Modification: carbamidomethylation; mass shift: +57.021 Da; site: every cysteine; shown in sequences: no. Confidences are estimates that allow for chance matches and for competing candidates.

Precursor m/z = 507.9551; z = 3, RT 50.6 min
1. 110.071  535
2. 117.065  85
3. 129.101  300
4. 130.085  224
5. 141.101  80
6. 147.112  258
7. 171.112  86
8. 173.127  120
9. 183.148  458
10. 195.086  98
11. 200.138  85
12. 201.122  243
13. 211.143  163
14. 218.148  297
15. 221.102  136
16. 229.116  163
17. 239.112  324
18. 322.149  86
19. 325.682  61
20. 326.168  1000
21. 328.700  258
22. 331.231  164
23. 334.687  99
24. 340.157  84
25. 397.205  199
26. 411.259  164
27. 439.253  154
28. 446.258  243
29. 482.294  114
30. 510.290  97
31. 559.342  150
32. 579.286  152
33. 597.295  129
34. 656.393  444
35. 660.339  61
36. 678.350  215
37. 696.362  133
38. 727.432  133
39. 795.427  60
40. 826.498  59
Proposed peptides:
1) GSLTHTVVAPIDIAK	0.99
Modified residues: none | Molecular formula: C68H116N18O21 | Theoretical neutral mass: 1520.8562 Da | Error: -8.4 ppm | Share of listed intensity explained: 90% | Bonds covered: 9 of 14 | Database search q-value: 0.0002 | Neutral mass: 1520.843 Da
Explained peaks: {"y1+": 147.112, "y2+": 218.148, "y3+": 331.231, "y4+": 446.258, "y5+": 559.342, "y6+": 656.393, "y6++": 328.700, "y7+": 727.432, "y8+": 826.498, "b6+": 597.295, "b7+": 696.362, "b8+": 795.427, "y1-H2O+": 129.101, "y1-NH3+": 130.085, "y2-H2O+": 200.138, "y2-NH3+": 201.122, "b6-H2O+": 579.286, "b7-H2O+": 678.350, "a2+": 117.065, "internal VA": 171.112, "internal PI-CO": 183.148, "internal PI": 211.143, "internal TH-H2O": 221.102, "internal ID": 229.116, "internal TH": 239.112, "internal THT-H2O": 322.149, "internal PID": 326.168, "internal THT": 340.157, "internal APID": 397.205, "internal PIDI": 439.253, "internal PIDIA": 510.290, "imm. H": 110.071}

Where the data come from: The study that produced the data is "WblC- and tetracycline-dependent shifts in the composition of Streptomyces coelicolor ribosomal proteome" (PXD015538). The specimen is from Streptomyces coelicolor A3(2). Sample conditions: strain: A3(2); material: 70S ribosome fraction; genotype: wild type; treatment: untreated. The proteins had been digested by trypsin. The fragmentation method was HCD, and the measurements were made on Q Exactive.